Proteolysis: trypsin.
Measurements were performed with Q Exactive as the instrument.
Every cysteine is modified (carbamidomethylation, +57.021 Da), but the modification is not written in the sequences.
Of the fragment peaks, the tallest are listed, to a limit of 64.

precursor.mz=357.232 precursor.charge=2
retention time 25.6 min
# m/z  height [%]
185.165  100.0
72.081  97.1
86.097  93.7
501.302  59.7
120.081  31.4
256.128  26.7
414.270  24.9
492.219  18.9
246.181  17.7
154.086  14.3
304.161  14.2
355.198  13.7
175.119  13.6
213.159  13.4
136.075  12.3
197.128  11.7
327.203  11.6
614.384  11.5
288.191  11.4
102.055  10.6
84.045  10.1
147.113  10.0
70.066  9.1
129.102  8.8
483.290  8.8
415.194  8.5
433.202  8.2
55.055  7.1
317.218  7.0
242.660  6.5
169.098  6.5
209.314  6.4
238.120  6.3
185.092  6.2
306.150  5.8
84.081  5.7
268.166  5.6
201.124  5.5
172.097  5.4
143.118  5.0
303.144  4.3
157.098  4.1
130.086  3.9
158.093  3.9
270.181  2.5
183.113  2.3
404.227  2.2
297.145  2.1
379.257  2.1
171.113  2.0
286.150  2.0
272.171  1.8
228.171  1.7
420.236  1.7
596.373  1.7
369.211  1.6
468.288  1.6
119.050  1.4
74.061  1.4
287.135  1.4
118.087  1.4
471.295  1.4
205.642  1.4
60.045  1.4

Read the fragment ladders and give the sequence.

The neutral mass is 712.449 Da for the 2+ precursor at m/z 357.232.

y series, read from the C-terminus, starting from water plus a proton (19.018):
y1 147.113: +128.095 = K
y2 246.181: +99.068 = V
y3 317.218: +71.037 = A
y4 414.270: +97.052 = P
y5 501.302: +87.032 = S
y6 614.384: +113.082 = L/I
From the last y ion to the intact peptide (MH+): 99.07 = V

VISPAVK, calculated mass 712.448 Da, is the peptide that was matched. Note that the steps do not separate L from I.

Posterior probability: 99%
Peaks accounted for: 60.045 is imm S; 70.066 is imm P; 72.081 is imm V; 84.081 is imm K-17; 86.097 is imm L/I; 129.102 is y1-18; 130.086 is y1-17; 143.118 is internal-AV-28; 147.113 is y1; 157.098 is internal-SP-28; 169.098 is internal-PA; 171.113 is internal-AV; 183.113 is internal-IS-18; 185.092 is internal-SP; 185.165 is a2; 201.124 is internal-IS; 213.159 is b2; 228.171 is y2-18; 238.120 is internal-SPA-18; 246.181 is y2; 256.128 is internal-SPA; 268.166 is internal-PAV; 317.218 is y3; 355.198 is internal-SPAV; 369.211 is internal-ISPA; 414.270 is y4; 483.290 is y5-18; 501.302 is y5; 596.373 is y6-18; 614.384 is y6